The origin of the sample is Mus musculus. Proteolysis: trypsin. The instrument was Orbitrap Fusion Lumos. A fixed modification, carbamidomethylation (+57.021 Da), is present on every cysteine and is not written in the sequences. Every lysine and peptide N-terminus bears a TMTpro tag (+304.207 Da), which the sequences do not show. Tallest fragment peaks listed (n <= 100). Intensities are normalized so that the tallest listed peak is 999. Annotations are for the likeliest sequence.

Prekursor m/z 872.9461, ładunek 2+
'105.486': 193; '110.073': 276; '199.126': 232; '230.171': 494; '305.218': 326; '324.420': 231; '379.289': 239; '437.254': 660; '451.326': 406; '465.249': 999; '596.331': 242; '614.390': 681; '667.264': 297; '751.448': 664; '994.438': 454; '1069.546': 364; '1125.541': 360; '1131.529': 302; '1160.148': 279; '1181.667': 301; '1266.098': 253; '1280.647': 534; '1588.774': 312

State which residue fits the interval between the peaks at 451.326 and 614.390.
They sit 163.064 apart, and that matches tyrosine (Y) (residue mass 163.063).

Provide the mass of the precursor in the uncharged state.
1743.878 Da, which is the difference m/z − 1.00728 multiplied by 2.

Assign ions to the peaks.
m/z 451.33: y1
m/z 614.39: y2
m/z 751.45: y3
m/z 1069.55: y6
m/z 1280.65: y8
m/z 465.25: b1
m/z 994.44: b6
m/z 437.25: a1
m/z 667.26: internal PNCGTH
m/z 110.07: immonium H
m/z 305.22: cleaved tag

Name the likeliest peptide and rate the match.
CPNCGTHYK 0.99

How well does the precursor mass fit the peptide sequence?
That is an error of +5.4 ppm, since the calculated m/z is 872.9414.

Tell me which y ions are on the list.
y1, y2, y3, y6 and y8.

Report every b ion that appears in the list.
b1 and b6.